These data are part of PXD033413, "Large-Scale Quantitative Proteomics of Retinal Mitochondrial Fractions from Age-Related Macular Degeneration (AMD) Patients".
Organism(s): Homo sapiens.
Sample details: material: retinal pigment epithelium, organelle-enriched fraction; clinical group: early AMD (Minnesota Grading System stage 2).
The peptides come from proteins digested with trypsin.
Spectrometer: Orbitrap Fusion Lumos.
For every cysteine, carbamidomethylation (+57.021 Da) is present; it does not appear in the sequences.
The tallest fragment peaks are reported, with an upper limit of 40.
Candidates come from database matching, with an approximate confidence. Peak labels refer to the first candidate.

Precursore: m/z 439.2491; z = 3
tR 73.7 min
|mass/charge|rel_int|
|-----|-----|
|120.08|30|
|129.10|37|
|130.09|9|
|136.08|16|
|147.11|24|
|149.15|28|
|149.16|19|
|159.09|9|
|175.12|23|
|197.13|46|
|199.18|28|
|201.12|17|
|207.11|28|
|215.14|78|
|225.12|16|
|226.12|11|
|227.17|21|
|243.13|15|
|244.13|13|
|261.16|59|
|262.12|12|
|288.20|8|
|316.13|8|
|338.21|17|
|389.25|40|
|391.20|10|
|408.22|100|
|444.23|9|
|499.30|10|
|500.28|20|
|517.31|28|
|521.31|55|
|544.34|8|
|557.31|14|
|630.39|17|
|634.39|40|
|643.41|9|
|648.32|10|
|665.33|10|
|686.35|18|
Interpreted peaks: 175.12 [y1 +R], 288.20 [y2 +L], 389.25 [y3 +T], 517.31 [y4 +Q], 630.39 [y5 +L], 444.23 [b3 +KWE], 557.31 [b4 +I], 686.35 [b5 +E], 499.30 [y4-H2O], 500.28 [y4-NH3], 159.09 [imm(W)]
Proposed peptide: KWEIELQTLR
Probability correct: 99%
PTMs: none
Formula: C60H98N16O17
Theoretical neutral mass: 1314.7296 Da
Precursor error: -3.1 ppm
Protein match: Homer protein homolog 2 (HOMER2, Q9NSB8)
Location: 182-191
Measured neutral mass: 1314.725 Da
Order taken from the database: K1-E3